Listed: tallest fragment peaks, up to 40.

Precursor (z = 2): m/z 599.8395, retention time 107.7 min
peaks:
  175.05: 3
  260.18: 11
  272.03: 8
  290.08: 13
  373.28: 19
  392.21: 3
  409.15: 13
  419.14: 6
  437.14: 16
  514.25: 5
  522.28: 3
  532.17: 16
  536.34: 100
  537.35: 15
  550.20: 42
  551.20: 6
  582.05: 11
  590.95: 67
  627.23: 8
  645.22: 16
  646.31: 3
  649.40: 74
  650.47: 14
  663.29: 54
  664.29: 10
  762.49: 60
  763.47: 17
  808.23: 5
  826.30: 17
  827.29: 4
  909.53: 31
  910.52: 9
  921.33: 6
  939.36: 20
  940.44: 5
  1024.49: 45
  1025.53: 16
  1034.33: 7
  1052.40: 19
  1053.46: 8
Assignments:
b2 175.05
y2 260.18
b3-H2O 272.03
b3 290.08
y3 373.28
a4 409.15
b4-H2O 419.14
b4 437.14
a5 522.28
b5-H2O 532.17
y4 536.34
y4 M+1 537.35
b5 550.20
b5 M+1 551.20
p-H2O++ 590.95
b6-H2O 645.22
y5 649.40
y5 M+1 650.47
b6 663.29
b6 M+1 664.29
y6 762.49
y6 M+1 763.47
b7-H2O 808.23
b7 826.30
b7 M+1 827.29
y7 909.53
y7 M+1 910.52
b8-H2O 921.33
b8 939.36
b8 M+1 940.44
y8 1024.49
y8 M+1 1025.53
b9 1052.40
b9 M+1 1053.46
Possible sequences:
  SSDFLIYILK: 0.99
Calculated monoisotopic mass: 1197.6645 Da
Intensity explained: 96%
Bonds covered: 8 of 9
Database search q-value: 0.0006
Stretches of unproven order: none

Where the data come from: The sample was taken from Lathyrus oleraceus. Recorded for this sample: strain: k-3358 (low responsive); material: root; treatment: Rhizobium leguminosarum bv. viciae RCAM 1026 + arbuscular mycorrhizal fungi; time: 4 weeks growth; medium: non-sterile soil. Enzymatic digestion was performed using trypsin. MS/MS on LTQ Orbitrap, fragmentation by CID. Fragments were measured at unit resolution, so match them within 0.5 m/z.